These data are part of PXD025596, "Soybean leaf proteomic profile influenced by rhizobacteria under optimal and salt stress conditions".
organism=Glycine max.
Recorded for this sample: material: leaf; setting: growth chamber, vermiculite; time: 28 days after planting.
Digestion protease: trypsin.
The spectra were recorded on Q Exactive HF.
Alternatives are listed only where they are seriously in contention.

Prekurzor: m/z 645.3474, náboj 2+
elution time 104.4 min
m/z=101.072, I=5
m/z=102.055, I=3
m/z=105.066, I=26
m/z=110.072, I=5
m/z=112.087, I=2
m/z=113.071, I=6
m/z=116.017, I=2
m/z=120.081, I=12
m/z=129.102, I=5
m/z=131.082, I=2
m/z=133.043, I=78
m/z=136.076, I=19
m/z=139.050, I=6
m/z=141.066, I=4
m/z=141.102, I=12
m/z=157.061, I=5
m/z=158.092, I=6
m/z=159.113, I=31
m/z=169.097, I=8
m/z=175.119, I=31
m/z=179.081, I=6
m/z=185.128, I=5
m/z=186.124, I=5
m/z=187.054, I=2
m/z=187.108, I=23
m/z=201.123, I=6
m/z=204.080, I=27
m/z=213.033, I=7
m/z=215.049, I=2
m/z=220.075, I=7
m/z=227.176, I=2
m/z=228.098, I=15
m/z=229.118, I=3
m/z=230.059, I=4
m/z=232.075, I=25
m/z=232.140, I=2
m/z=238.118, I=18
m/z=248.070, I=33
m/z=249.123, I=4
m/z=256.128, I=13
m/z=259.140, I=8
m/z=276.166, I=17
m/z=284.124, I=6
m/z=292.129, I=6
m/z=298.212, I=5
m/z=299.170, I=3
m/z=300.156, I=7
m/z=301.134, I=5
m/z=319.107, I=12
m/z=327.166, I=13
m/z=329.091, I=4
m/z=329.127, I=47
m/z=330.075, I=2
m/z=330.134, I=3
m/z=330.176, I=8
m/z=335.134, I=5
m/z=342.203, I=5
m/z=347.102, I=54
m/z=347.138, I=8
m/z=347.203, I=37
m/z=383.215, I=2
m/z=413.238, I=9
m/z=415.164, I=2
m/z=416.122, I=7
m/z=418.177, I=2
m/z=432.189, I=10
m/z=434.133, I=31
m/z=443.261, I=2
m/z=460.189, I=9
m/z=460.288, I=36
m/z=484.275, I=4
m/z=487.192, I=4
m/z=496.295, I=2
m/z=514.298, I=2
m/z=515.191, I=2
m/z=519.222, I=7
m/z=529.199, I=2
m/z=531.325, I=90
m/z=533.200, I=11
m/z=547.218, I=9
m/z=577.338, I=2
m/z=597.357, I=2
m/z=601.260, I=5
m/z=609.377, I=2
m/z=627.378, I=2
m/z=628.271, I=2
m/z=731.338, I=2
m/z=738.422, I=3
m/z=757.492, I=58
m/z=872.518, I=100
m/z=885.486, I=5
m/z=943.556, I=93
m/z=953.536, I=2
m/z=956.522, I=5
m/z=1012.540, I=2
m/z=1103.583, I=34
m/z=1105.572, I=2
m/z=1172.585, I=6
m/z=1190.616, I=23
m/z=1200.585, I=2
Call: VSC(+57.02)ADILALATR (confidence 95%); VSC(+57.02)ADIIALATR (confidence 5%)
The sequence fits with Ile and with Leu.
Mods: carbamidomethylation on C3
Monoisotopic mass: 1288.6809 Da
Error: -0.5 ppm
Explained intensity: 76%
Backbone bonds with an ion: 10 of 11
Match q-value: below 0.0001
Neutral mass: 1288.680 Da
Annotated peaks for the leading candidate: 175.119 = y1; 276.166 = y2; 347.203 = y3; 460.288 = y4; 531.325 = y5; 757.492 = y7; 872.518 = y8; 943.556 = y9; 1103.583 = y10; 1190.616 = y11; 187.108 = b2; 347.138 = b3; 418.177 = b4; 533.200 = b5; 158.092 = y1-NH3; 259.140 = y2-NH3; 330.176 = y3-NH3; 443.261 = y4-NH3; 514.298 = y5-NH3; 627.378 = y6-NH3; 169.097 = b2-H2O; 329.127 = b3-H2O; 515.191 = b5-H2O; 628.271 = b6-H2O; 159.113 = a2; 185.128 = LA internal; 201.123 = DI-CO internal; 204.080 = C(+57.02)A-CO internal; 220.075 = SC(+57.02)-CO internal; 227.176 = IL internal; 229.118 = DI internal; 230.059 = SC(+57.02)-H2O internal; 232.075 = C(+57.02)A internal; 248.070 = SC(+57.02) internal; 298.212 = ILA internal; 300.156 = ADI internal; 319.107 = SC(+57.02)A internal; 342.203 = DIL internal; 347.102 = C(+57.02)AD internal; 413.238 = ADIL internal; 434.133 = SC(+57.02)AD internal; 460.189 = C(+57.02)ADI internal; 112.087 = Imm-R-NH3; 133.043 = Imm-C(cam)